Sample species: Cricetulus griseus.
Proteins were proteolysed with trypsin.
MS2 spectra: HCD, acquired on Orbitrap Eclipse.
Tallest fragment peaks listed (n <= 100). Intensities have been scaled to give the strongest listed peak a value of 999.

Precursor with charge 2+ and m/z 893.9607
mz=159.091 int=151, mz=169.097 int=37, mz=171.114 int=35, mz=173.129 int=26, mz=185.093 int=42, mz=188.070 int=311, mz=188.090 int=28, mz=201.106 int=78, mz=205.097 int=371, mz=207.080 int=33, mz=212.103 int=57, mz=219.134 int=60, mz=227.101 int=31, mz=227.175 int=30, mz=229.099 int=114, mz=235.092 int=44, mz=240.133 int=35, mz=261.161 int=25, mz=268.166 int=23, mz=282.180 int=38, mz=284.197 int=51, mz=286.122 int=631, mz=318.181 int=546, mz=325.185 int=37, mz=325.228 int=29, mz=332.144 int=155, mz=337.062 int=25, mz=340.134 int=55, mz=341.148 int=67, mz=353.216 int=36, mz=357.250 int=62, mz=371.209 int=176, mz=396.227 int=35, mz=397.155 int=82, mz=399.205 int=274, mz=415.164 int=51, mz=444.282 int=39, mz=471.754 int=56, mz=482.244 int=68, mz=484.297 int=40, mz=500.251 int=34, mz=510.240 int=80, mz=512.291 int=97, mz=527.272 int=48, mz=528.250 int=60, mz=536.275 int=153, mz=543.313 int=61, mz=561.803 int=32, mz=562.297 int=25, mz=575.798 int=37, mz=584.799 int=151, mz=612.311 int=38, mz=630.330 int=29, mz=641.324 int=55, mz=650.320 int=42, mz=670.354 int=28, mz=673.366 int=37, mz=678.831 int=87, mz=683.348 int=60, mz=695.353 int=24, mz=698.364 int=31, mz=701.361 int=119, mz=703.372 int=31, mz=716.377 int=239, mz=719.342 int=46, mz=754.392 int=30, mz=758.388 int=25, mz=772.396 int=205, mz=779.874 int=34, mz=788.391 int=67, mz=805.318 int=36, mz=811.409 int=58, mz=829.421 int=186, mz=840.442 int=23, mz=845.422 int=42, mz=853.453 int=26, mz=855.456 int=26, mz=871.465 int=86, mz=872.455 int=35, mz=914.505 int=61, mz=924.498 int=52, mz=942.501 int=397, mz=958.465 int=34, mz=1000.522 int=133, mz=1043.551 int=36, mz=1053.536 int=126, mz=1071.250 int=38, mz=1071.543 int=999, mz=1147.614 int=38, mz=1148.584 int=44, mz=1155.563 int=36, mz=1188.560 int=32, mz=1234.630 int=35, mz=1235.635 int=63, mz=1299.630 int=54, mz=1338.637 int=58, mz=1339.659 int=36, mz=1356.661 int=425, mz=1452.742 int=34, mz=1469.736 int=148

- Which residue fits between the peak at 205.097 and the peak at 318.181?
  For a gap of 113.084, the match is leucine or isoleucine (L/I), with residue mass 113.084.

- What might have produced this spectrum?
  APALGGSFAGIEPMGLLW [90%] or PAALGGSFAGIEPMGLLW [10%]

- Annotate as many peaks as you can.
  y(1): 205.097
y(2): 318.181
y(6): 716.377
y(7): 845.422
b(2): 169.097
b(3): 240.133
b(4): 353.216
b(8): 701.361
b(9): 772.396
b(10): 829.421
b(11): 942.501
b(12): 1071.543
b(14): 1299.630
b(15): 1356.661
b(16): 1469.736
b(7)-H2O: 536.275
b(8)-H2O: 683.348
b(9)-H2O: 754.392
b(10)-H2O: 811.409
b(11)-H2O: 924.498
b(12)-H2O: 1053.536
b(15)-H2O: 1338.637
a(8): 673.366
a(11): 914.505
a(12): 1043.551
int(LG): 171.114
int(PM-CO): 201.106
int(EP): 227.101
int(LL): 227.175
int(PM): 229.099
int(PAL): 282.180
int(GLL): 284.197
int(PMG): 286.122
int(PMGL): 399.205
int(EPMG): 415.164
int(PMGLL): 512.291
imm. W: 159.091

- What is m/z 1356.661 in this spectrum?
  The annotation at m/z 1356.661 is b(15), which stands for the first 15 residues (APALGGSFAGIEPMG), charge 1+.

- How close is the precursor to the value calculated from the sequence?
  From the calculated m/z, 893.9635, an error of -3.1 ppm follows.